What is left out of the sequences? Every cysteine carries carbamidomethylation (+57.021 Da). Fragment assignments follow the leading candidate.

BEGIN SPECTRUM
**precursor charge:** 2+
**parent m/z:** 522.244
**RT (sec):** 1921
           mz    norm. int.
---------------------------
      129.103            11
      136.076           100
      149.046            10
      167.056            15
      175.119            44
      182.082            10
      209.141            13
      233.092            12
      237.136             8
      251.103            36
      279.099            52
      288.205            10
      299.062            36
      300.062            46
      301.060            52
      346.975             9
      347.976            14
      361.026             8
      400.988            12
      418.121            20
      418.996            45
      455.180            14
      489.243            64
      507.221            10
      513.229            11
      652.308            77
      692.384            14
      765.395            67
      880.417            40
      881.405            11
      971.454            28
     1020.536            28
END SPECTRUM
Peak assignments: y1 +R 175.119 | y4 +AQD 489.243 | y5 +Y 652.308 | y6 +L 765.395 | y7 +D 880.417 | b2 +YD 279.099 | a2 251.103 | imm Y 136.076
Ranked matches:
1) YDLYAQDR [very strong]
Chemical formula: C46H66N12O16
Share of listed intensity explained: 52%
Bond coverage: 5 of 7
From protein: Nitrite reductase family protein (BruAb1_1287, Q57CL0)
Protein's organism: Brucella abortus
Residues whose order the peaks leave open: A5-D7

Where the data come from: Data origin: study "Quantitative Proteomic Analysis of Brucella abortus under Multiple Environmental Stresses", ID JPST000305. Organism(s): Brucella abortus. Conditions of this sample: strain: 104-M; material: cells. The proteins were cleaved with trypsin. These spectra were measured on Q Exactive.